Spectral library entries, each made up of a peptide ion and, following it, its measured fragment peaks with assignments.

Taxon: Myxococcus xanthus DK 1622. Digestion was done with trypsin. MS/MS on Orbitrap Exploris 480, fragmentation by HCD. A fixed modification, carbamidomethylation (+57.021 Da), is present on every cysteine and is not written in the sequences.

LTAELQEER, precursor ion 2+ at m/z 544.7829
BEGIN PEAKS
268.166 = 11.2 = b3-H2O;
302.136 = 7.2 = int(TAE);
304.163 = 10.0 = y2;
331.220 = 5.3;
337.676 = 4.2 = y5++;
373.258 = 6.6;
415.219 = 8.5 = b4;
423.705 = 5.3;
430.721 = 5.8;
433.205 = 10.0 = y3;
452.728 = 10.9;
460.260 = 9.7;
469.261 = 6.1;
473.213 = 5.3;
474.236 = 4.0;
478.693 = 10.5;
482.282 = 8.0;
486.720 = 3.9;
487.207 = 7.9;
488.244 = 3.9 = y8++;
489.240 = 5.8;
499.724 = 6.7;
500.214 = 8.5;
506.239 = 5.4;
508.730 = 6.4;
535.704 = 6.6;
535.797 = 15.3;
536.214 = 10.3;
536.292 = 6.6;
541.753 = 3.9;
561.264 = 26.9 = y4;
601.348 = 4.1;
615.287 = 4.8;
635.796 = 7.2;
636.296 = 9.4;
674.348 = 43.0 = y5;
682.334 = 3.9;
692.342 = 7.4;
701.878 = 4.6;
702.377 = 7.0;
709.343 = 6.1;
717.302 = 7.7;
733.375 = 3.9;
766.924 = 4.0;
767.429 = 6.8;
774.345 = 7.4;
785.397 = 3.9 = b7;
803.389 = 36.1 = y6;
811.387 = 6.2;
828.342 = 7.1;
833.366 = 5.0;
848.392 = 8.9;
861.426 = 7.1;
862.400 = 3.9;
874.428 = 100.0 = y7;
887.435 = 7.7;
904.423 = 6.9;
932.466 = 4.2;
937.512 = 14.5;
940.435 = 5.8;
957.471 = 4.2 = y8-H2O;
975.474 = 33.2 = y8;
985.457 = 9.8;
1011.467 = 4.3
END PEAKS
Conf.: firm, 99%